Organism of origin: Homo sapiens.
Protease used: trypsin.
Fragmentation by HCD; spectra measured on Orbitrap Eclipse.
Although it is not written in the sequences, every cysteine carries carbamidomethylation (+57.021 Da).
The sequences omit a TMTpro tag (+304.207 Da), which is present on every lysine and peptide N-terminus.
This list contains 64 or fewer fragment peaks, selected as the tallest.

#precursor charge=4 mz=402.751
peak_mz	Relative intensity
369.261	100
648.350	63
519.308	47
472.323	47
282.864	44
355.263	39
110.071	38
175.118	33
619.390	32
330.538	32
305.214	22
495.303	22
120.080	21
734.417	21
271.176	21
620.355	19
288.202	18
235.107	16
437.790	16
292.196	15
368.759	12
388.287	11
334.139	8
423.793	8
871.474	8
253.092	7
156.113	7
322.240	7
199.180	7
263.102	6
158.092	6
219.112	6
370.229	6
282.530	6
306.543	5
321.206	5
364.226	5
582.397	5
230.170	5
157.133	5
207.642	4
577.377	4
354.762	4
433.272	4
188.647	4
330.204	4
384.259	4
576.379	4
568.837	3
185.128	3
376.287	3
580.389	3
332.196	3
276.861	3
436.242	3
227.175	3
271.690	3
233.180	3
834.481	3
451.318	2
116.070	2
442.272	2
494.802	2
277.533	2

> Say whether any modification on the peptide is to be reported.
No reportable modification.

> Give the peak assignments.
175.118  y1 +R
288.202  y2 +I
472.323  y4 +AI
619.390  y5 +F
734.417  y6 +D
871.474  y7 +H
436.242  y7^2+
369.261  b1^2+ +K
437.790  b2^2+ +H
292.196  b2^3+
495.303  b3^2+ +D
330.538  b3^3+
568.837  b4^2+ +F
158.092  y1-NH3
271.176  y2-NH3
384.259  y3-NH3
157.133  int AI-CO
185.128  int AI
199.180  int II-CO
219.112  int FA
227.175  int II
235.107  int DF-CO
253.092  int HD
263.102  int DF
332.196  int FAI
334.139  int DFA
110.071  imm(H)
120.080  imm(F)
305.214  whole tag

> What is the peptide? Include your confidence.
KHDFAIIR - 99%

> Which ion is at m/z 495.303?
The peak at m/z 495.303 comes from b3^2+, that is, the first 3 residues (KHD), charge 2+.

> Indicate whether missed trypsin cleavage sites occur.
1, located after K1.

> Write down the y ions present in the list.
y1, y2, y4, y5, y6 and y7.

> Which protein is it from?
2-oxoadipate dehydrogenase complex component E1 (DHTKD1, Q96HY7), residues 827 to 834.